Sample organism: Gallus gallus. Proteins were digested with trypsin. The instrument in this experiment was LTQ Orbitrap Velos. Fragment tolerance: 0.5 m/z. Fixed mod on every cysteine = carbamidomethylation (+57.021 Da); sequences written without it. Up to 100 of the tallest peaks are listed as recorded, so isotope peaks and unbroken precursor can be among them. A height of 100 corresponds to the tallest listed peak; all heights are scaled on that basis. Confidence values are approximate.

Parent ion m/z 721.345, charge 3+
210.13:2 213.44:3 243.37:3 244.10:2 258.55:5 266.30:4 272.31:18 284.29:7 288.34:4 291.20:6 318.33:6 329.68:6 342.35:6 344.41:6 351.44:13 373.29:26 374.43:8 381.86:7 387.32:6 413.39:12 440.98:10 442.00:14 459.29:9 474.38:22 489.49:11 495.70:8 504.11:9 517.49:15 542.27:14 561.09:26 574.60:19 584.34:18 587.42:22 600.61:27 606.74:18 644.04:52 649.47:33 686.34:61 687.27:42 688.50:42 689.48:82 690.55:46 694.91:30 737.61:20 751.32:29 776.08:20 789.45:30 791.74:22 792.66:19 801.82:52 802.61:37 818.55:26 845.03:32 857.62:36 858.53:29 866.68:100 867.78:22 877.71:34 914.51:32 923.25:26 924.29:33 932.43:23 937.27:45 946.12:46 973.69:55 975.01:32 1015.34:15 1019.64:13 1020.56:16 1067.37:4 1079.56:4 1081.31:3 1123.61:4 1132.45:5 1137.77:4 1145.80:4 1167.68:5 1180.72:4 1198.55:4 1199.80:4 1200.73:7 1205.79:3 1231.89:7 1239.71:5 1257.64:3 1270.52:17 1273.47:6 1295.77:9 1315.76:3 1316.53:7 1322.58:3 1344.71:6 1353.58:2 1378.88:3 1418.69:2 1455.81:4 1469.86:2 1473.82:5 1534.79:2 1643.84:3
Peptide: TDTIEKTPEQSNEQSTTPR
Confidence: 0.99
Molecular formula: C87H144N26O38 | Monoisotopic mass: 2161.0135 Da | Intensity explained: 44% | Bond coverage: 12 of 18 | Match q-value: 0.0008 | Protein match: AT-hook containing transcription factor 1 (AHCTF1, A0A8V0Y5R2)
Ion assignments: {"272.31": "y_2", "318.33": "b_3", "373.29": "y_3", "374.43": "y_3 isotope", "413.39": "b_4-H2O", "474.38": "y_4", "542.27": "b_5-H2O", "574.60": "y_10^2+", "649.47": "y_17^3+", "689.48": "y_6", "690.55": "y_6 isotope", "737.61": "b_13^2+", "789.45": "b_7", "801.82": "b_14^2+ or y_14^2+", "818.55": "y_7", "845.03": "b_15^2+", "866.68": "y_15^2+", "923.25": "y_16^2+", "932.43": "y_8", "937.27": "b_17-H2O^2+", "946.12": "b_17^2+", "973.69": "y_17^2+", "1015.34": "b_9", "1019.64": "y_9", "1344.71": "b_12", "1455.81": "b_13-H2O", "1473.82": "b_13"}